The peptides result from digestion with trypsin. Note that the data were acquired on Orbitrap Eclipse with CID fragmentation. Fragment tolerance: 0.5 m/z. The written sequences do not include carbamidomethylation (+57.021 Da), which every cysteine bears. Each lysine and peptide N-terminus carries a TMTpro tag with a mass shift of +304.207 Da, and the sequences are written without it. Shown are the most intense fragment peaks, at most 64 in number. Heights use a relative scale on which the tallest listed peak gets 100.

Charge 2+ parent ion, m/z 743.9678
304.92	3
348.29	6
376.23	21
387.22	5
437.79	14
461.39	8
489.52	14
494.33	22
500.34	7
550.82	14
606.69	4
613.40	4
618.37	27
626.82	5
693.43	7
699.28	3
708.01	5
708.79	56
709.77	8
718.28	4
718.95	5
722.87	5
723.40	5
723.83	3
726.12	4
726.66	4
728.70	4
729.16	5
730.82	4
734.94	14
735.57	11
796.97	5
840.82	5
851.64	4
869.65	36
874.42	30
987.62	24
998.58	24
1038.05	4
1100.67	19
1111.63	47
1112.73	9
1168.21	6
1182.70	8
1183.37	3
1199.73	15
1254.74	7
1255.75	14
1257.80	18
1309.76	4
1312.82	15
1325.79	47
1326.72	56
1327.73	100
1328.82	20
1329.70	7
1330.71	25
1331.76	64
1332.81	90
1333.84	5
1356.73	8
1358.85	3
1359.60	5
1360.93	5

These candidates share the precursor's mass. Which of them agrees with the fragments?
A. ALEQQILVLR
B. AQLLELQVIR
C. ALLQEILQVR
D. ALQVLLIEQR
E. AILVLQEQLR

Select A (ALEQQILVLR). For the b and y ions, the match counts are 14 for A, 7 for B, 6 for C, 5 for D and 6 for E.

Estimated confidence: 0.99
Marked peaks: a1 = 348.29 | b1 = 376.23 | y3 = 387.22 | a2 = 461.39 | b2 = 489.52 | y4 = 500.34 | y5 = 613.40 | b3 = 618.37 | parent-H2O^2+ = 734.94 | y7-H2O = 851.64 | y7 = 869.65 | b5 = 874.42 | b6 = 987.62 | y8 = 998.58 | b7 = 1100.67 | y9 = 1111.63 | y9 13C = 1112.73 | b8-NH3 = 1182.70 | b8 = 1199.73 | b9 = 1312.82